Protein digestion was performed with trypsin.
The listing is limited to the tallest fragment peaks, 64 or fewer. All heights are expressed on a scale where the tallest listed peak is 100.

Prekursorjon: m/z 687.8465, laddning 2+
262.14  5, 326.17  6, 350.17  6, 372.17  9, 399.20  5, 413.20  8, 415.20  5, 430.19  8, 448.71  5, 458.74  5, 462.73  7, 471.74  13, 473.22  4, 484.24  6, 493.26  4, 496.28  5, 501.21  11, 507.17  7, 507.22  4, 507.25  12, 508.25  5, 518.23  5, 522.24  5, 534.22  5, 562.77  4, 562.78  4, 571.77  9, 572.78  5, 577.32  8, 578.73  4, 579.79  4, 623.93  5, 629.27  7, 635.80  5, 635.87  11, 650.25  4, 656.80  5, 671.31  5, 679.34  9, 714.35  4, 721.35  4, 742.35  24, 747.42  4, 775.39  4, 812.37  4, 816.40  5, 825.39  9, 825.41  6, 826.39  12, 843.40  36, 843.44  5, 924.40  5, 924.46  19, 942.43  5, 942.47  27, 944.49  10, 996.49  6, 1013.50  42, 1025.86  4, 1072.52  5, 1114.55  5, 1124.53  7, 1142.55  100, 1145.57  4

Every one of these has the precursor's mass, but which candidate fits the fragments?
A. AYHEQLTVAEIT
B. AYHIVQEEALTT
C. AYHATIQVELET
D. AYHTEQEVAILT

Candidate A.

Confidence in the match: very strong, 99%
Marked peaks: 1142.55 b10, 1013.50 b9, 843.40 b7, 942.47 b8, 742.35 b6, 924.46 b8-H2O, 471.74 b8++, 507.25 b9++, 501.21 b4, 372.17 b3, 825.39 b7-H2O, 571.77 b10++, 413.20 b7-H2O++, 1124.53 b10-H2O, 462.73 b8-H2O++, 629.27 b5, 1114.55 a10, 508.25 internal-HEQL, 562.77 b10-H2O++